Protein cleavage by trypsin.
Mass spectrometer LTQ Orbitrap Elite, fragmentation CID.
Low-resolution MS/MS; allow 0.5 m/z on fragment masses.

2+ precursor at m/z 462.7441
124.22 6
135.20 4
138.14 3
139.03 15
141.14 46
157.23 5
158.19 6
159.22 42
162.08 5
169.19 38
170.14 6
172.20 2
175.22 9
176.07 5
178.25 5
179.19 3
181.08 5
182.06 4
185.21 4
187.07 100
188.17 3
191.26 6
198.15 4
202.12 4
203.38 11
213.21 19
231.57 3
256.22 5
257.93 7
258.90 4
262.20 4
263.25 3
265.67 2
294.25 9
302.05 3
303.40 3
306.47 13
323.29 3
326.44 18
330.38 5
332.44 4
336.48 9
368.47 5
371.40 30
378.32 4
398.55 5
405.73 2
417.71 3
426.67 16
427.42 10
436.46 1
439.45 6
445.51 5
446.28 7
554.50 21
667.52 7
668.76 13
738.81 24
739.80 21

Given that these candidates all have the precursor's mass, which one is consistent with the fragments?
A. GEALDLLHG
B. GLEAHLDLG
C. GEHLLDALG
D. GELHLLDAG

A
Looking at matched b and y ions, we get 9 for A, 4 for B, 3 for C and 4 for D.

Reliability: 99%
Fragment annotation: 159.22: a2 | 169.19: b2-H2O | 187.07: b2 | 213.21: y2 | 326.44: y3 | 371.40: b4 | 439.45: y4 | 554.50: y5 | 667.52: y6 | 738.81: y7